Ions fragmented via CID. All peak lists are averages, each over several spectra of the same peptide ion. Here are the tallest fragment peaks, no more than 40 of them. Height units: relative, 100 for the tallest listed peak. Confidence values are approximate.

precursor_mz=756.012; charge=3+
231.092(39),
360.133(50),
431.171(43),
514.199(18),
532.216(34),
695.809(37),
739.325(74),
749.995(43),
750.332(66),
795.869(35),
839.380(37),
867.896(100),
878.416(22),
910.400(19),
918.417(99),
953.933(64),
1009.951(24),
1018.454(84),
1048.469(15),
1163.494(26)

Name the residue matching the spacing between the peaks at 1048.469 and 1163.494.
Delta = 115.025; match: aspartate (D) (residue mass 115.027).

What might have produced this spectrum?
1. TEEATGSLSNIDEYGHNSSVR [firm, 99%]

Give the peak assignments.
y16++ 867.896; y17++ 918.417; y19++ 1018.454; y13++ 739.325; p-NH3+++ 750.332; y18++ 953.933; b3 360.133; p-H2O+++ 749.995; b4 431.171; b2 231.092; y15++ 839.380; y12++ 695.809; y14++ 795.869; b5 532.216; y10 1163.494; y19-NH3++ 1009.951; b5-H2O 514.199; y9 1048.469

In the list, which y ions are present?
y9, y10, y12, y13, y14, y15, y16, y17, y18 and y19.

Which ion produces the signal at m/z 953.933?
For m/z 953.933, the assignment is y18++: the last 18 residues (ATGSLSNIDEYGHNSSVR), charge 2+.

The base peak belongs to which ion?
m/z: 867.896 | Ion: y16++ | Description: the last 16 residues (GSLSNIDEYGHNSSVR), charge 2+